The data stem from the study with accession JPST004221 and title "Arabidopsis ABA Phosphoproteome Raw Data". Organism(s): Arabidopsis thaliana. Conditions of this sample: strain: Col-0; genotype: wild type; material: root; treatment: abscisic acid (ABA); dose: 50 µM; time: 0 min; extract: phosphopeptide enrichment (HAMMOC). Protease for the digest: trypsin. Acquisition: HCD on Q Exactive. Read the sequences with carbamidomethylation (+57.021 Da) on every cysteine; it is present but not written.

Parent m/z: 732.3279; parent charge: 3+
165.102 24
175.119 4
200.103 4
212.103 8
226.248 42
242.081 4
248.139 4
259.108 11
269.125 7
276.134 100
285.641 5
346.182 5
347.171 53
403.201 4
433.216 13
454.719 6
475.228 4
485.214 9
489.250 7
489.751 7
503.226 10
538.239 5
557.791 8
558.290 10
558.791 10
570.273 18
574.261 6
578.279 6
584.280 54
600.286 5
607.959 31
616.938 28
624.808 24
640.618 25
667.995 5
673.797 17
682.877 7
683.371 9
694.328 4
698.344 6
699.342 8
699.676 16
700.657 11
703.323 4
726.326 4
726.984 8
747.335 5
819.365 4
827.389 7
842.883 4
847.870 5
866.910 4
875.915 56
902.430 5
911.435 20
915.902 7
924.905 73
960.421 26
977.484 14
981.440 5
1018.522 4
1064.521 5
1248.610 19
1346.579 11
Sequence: FQAPGGGSFPSSPS[Phospho]QIHSGGGR
Estimated probability: 99%
Mods: phosphorylation on S14
Chemical formula: C91H136N29O33P
Calculated monoisotopic mass: 2193.9593 Da
Precursor mass error: +1.2 ppm
Explained intensity: 68%
Bonds covered: 11 of 21
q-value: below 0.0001
Precursor neutral mass: 2193.962 Da
Fragment matches: 276.134 -> b2 | 924.905 -> y19²⁺ | 875.915 -> y19-H3PO4²⁺ | 347.171 -> b3 | 616.938 -> y19³⁺ | 960.421 -> y20²⁺ | 640.618 -> y20³⁺ | 624.808 -> y13-H3PO4²⁺ | 911.435 -> y20-H3PO4²⁺ | 1248.610 -> y13-H3PO4 | 570.273 -> y6 | 673.797 -> y13²⁺ | 699.676 -> prec-H3PO4³⁺ | 977.484 -> y10-H3PO4 | 433.216 -> y5 | 1346.579 -> y13 | 259.108 -> b2-NH3 | 503.226 -> PGGGSF internal | 212.103 -> PGG internal | 827.389 -> y18-H3PO4²⁺ | 489.751 -> y10-H3PO4²⁺ M+1 | 269.125 -> PGGG internal | 489.250 -> y10-H3PO4²⁺ | 915.902 -> y19-H2O²⁺ | 698.344 -> y14-H3PO4²⁺ | 285.641 -> y6²⁺ | 747.335 -> y14²⁺ | 538.239 -> y10²⁺ | 847.870 -> y17²⁺ | 346.182 -> y4 | 1064.521 -> y11-H3PO4 | 175.119 -> y1 | 819.365 -> y16²⁺ | 200.103 -> QA internal | 726.326 -> prec-H2O³⁺ | 248.139 -> a2